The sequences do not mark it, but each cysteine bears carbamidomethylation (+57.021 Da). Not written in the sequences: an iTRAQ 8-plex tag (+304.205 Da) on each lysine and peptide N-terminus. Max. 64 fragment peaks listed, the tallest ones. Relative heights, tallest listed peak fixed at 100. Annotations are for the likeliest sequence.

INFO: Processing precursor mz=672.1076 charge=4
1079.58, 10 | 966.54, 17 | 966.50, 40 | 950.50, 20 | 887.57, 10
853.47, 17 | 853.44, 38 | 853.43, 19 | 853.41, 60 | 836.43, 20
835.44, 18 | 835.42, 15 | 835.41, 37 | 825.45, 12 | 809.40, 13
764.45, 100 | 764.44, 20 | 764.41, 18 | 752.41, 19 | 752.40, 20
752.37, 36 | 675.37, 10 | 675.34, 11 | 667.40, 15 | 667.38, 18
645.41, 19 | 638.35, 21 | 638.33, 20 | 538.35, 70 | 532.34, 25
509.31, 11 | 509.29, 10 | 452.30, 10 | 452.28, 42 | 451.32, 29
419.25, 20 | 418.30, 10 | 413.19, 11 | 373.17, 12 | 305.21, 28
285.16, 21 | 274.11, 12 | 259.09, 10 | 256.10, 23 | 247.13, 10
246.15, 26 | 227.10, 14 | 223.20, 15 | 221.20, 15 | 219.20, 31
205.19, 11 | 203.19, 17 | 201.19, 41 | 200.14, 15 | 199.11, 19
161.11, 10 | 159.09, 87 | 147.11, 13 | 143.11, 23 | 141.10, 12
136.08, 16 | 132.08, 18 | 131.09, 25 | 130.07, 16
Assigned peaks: 451.32 (y1 +K) | 538.35 (y2 +S) | 667.40 (y3 +E) | 764.45 (y4 +P) | 452.28 (b1 +F) | 509.31 (b2 +G) | 638.35 (b3 +E) | 752.40 (b4 +N) | 853.44 (b5 +T) | 966.50 (b6 +I) | 1079.58 (b7 +I) | 835.42 (b5-H2O) | 825.45 (a5) | 373.17 (int(DTGV)) | 159.09 (imm(W)) | 305.21 (whole tag)
Peptide call: FGENTIIGNIDTGVWPESK - 99%
Mods: only the fixed ones | Calculated monoisotopic mass: 2684.4271 Da | Precursor mass error: -9.6 ppm | From protein: Subtilisin-like protease (Ahy_B04g073476, A0A444ZQH8) | Species: Arachis hypogaea | Residues the ladder does not order: G8-W15

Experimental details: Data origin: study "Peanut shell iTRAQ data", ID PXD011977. The sample was prepared from Arachis hypogaea. Sample details: run type: fraction series; material: shell; extract: high-pH reversed-phase peptide fraction; itraq channels: mixed treatment conditions. Proteolytic enzyme: trypsin. These spectra were measured on TripleTOF 5600.